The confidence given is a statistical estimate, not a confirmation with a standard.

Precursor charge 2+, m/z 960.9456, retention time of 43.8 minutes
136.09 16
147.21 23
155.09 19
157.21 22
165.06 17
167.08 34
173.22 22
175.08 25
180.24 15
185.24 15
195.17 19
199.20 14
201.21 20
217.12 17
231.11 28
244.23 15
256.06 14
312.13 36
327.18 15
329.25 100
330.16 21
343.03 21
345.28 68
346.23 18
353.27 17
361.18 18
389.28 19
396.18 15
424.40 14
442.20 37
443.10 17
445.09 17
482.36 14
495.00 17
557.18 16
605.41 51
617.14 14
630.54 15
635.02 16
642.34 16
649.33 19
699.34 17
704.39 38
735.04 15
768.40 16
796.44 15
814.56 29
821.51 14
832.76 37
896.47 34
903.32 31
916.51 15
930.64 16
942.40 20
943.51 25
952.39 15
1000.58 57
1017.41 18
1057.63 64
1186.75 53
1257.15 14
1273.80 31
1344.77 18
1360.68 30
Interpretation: AESGDTSSEGPAQVYLPGR
Est. probability: 0.99
Molecular formula: C80H125N23O32
Error: -4.9 ppm
Explained intensity: 49%
Backbone bonds with an ion: 12 of 18
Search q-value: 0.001
Taxon: Homo sapiens
Measured neutral mass: 1919.877 Da
Termini: one end was not made by the enzyme
Fragment annotation:
136.09,imm Y
157.21,y1-H2O
173.22,a2
175.08,y1
201.21,b2
327.18,b4-H2O
329.25,y3
345.28,b4
424.40,y4-H2O
442.20,y4 or b5-H2O
605.41,y5
704.39,y6
814.56,y7-H2O
832.76,y7
903.32,y8 or b10-H2O
1000.58,y9
1057.63,y10
1186.75,y11
1273.80,y12
1360.68,y13

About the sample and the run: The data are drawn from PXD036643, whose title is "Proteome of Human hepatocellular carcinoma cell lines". Species: Homo sapiens. Sample conditions: run type: fraction series; strain: HCCLM3; material: cultured cells; health: hepatocellular carcinoma; medium: DMEM with 10% fetal bovine serum; extract: whole-cell lysate tryptic peptides, high-pH reversed-phase fractionated; fraction: 2. Proteins were digested with trypsin. Instrument used: Q Exactive HF. Fragmentation used: HCD. Fragments were measured at unit resolution, so match them within 0.5 m/z.